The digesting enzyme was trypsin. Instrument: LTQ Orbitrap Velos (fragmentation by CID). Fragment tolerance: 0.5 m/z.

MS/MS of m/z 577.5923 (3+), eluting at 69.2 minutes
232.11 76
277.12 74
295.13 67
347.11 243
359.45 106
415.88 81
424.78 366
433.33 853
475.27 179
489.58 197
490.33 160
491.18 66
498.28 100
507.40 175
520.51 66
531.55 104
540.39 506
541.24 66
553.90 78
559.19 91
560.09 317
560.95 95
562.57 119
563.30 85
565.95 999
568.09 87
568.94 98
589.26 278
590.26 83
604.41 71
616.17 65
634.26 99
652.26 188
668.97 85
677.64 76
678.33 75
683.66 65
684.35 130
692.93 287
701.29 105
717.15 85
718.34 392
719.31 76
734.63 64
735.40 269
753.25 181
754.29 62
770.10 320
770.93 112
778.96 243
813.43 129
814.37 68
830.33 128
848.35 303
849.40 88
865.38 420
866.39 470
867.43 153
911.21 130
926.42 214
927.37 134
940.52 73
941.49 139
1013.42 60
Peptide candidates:
1. SSN(deam)SFQTLFENQN(deam)GR	60%
2. SSNSFQ(deam)TLFENQN(deam)GR	35%
Fragment annotation for the leading candidate: y2 = 232.11 | y5(2+) = 295.13 | y3 = 347.11 | y7(2+) = 433.33 | y4 = 475.27 | b9-18(2+) = 498.28 | b9(2+) = 507.40 | y9(2+) = 540.39 | y5 = 589.26 | y5 iso1 = 590.26 | y10(2+) = 604.41 | b6-18 = 634.26 | b6 = 652.26 | y11-18(2+) = 668.97 | b12(2+) = 692.93 | y6-17 = 701.29 | y6 = 718.34 | y6 iso1 = 719.31 | b7 = 753.25 | b7 iso1 = 754.29 | b14-18(2+) or y13-18(2+) = 770.10 | y13(2+) or b14(2+) = 778.96 | b8-18 or y7-17 = 848.35 | y7 = 865.38 | b8 = 866.39 | b8 iso1 = 867.43 | b9 = 1013.42